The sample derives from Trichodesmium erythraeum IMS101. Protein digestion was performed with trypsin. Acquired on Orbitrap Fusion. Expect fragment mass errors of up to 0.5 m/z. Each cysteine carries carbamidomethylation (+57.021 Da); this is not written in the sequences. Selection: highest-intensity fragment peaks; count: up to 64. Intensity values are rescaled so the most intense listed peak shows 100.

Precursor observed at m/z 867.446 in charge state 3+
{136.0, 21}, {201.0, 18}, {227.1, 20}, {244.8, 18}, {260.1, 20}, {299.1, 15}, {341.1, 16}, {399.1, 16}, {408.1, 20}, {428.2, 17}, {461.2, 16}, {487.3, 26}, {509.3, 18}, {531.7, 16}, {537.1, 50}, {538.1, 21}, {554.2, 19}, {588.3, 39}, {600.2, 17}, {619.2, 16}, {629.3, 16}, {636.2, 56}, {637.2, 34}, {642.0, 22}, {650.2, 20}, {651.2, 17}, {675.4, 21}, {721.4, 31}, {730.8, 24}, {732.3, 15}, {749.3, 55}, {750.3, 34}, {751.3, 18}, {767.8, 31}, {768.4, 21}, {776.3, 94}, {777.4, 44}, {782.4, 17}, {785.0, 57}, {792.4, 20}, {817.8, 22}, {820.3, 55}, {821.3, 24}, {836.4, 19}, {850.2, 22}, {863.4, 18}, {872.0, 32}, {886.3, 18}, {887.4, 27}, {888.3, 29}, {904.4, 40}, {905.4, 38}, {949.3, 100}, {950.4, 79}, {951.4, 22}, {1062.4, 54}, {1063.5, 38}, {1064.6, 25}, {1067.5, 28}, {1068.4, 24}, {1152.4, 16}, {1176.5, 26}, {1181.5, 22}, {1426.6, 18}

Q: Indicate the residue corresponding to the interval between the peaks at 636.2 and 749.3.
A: Spacing 113.1 -> leucine or isoleucine (L/I), residue mass 113.1.

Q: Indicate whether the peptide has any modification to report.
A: No, none to report.

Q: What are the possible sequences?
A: VGNHEVIAELLDENYQTSTGGIIK (firm)

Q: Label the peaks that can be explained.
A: y2 260.1; y5 487.3; y6 588.3; y7 675.4; y8 776.3; y9 904.4; y10 1067.5; y11 1181.5; b4 408.1; b5 537.1; b6 636.2; b7 749.3; b8 820.3; b9 949.3; b10 1062.4; b10++ 531.7; b14++ 767.8; y9-H2O 886.3; y9-NH3 887.4; b6-NH3 619.2; b7-NH3 732.3; immonium Y 136.0; b5 13C 538.1; b7 13C 750.3; y8 13C 777.4; b8 13C 821.3; b10 13C 1063.5

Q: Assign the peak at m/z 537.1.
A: The peak at m/z 537.1 belongs to b5, i.e. the first 5 residues (VGNHE), charge 1+.